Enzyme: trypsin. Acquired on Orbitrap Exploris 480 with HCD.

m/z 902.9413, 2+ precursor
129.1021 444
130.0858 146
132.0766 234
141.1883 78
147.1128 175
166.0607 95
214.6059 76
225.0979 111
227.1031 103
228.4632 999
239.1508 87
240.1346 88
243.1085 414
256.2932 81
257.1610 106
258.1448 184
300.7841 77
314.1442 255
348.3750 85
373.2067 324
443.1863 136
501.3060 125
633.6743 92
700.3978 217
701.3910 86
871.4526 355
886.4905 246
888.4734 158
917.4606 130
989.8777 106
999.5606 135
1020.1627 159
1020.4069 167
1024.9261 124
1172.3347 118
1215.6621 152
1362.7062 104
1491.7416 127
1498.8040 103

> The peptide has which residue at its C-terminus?
Lysine, K.

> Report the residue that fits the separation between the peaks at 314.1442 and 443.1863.
Observed difference: 129.0421. Matching residue: glutamate (E). Residue mass: 129.0426.

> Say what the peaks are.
{"147.11": "y1 +K", "373.21": "y3 +PE", "501.31": "y4 +K", "700.40": "y6 +AQ", "886.49": "y8 +SV", "1215.66": "y11 +SEL", "1362.71": "y12 +M[+15.9949]", "1491.74": "y13 +E", "243.11": "b2 +NQ", "314.14": "b3 +A", "443.19": "b4 +E", "129.10": "y1-H2O", "130.09": "y1-NH3", "258.14": "y2-H2O", "225.10": "b2-H2O"}

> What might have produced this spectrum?
NQAEM[+15.9949]SELSVAQKPEK - almost certain, 99%

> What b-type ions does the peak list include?
b2, b3 and b4.

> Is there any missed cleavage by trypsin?
Count: 0.

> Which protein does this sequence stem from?
Isoform 3 of Zinc finger CCCH domain-containing protein 14 (ZC3H14, Q6PJT7-3), residues 425 to 440; the same sequence is also encoded elsewhere (other genes: 1).